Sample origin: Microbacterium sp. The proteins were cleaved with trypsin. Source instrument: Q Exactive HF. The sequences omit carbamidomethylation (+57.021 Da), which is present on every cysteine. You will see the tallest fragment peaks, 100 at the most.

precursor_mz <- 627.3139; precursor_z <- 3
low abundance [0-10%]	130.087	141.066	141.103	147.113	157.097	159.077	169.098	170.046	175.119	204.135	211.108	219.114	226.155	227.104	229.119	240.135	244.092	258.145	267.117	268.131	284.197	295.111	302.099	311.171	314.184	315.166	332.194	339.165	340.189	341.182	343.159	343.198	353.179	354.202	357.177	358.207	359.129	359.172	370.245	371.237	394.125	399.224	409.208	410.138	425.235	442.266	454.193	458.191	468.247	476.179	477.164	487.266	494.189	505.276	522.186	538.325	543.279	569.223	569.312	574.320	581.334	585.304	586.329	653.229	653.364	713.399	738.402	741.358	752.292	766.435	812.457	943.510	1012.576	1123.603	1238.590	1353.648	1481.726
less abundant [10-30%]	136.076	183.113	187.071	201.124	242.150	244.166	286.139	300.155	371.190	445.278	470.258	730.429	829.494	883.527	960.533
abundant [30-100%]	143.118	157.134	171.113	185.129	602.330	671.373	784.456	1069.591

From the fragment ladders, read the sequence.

Given a precursor m/z of 627.3139 and a charge of 3+, the neutral mass equals 1878.920 Da.

y series, reading in from the C-terminus, initial value water plus a proton (19.018):
y1 147.113: +128.095 = K
y2 244.166: +97.053 = P
y3 358.207: +114.041 = N
y4 505.276: +147.069 = F
y5 602.330: +97.054 = P
y6 730.429: +128.099 = K
y7 829.494: +99.065 = V
y8 960.533: +131.039 = M
y9 1123.603: +163.070 = Y
y11 1353.648: +230.045 = perhaps D + D
Step from the final y ion to the whole peptide (MH+): 526.28 = a gap of unknown composition

From a start of one proton (1.007), the b ions read from the N-terminal end:
b2 171.113: +170.106 = a gap that could be A + V, or G + L/I
b3 300.155: +129.042 = E
b4 399.224: +99.069 = V

Between the cleavages of b 399.224 and y 1353.648, by the precursor mass: 128.06 = a gap that could be Q, or A + G

These singly charged ions give only part of the sequence: <170.106>EV<128.06><230.045>YMVKPFNPK.

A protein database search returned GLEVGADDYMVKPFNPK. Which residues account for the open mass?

GL accounts for the 170.106 gap (calc. 170.106).
GA accounts for the 128.06 gap (calc. 128.059).
DD accounts for the 230.045 gap (calc. 230.054).
Whole peptide: calculated 1878.919 Da, measured 1878.920.

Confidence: very strong
Peaks accounted for: 147.113 -> y1, 244.166 -> y2, 358.207 -> y3, 505.276 -> y4, 602.330 -> y5, 730.429 -> y6, 829.494 -> y7, 960.533 -> y8, 1123.603 -> y9, 1353.648 -> y11, 741.358 -> y13^2+, 171.113 -> b2, 300.155 -> b3, 399.224 -> b4, 130.087 -> y1-17, 226.155 -> y2-18, 341.182 -> y3-17, 487.266 -> y4-18, 585.304 -> y5-17, 713.399 -> y6-17, 943.510 -> y8-17, 143.118 -> a2, 244.092 -> internal GAD, 268.131 -> internal EVG-18, 286.139 -> internal EVG, 302.099 -> internal ADD, 343.159 -> internal VGAD, 357.177 -> internal EVGA, 359.172 -> internal PFN, 394.125 -> internal DDY, 410.138 -> internal DYM, 136.076 -> imm(Y)
Probable co-eluting peptide: AIGEVLPELQGK, 2+, precursor 627.36. Ions: 185.129 -> b2, 204.135 -> y2, 242.150 -> b3, 332.194 -> y3, 371.190 -> b4, 445.278 -> y4, 470.258 -> b5, 574.320 -> y5, 671.373 -> y6, 784.456 -> y7, 883.527 -> y8, 1069.591 -> y10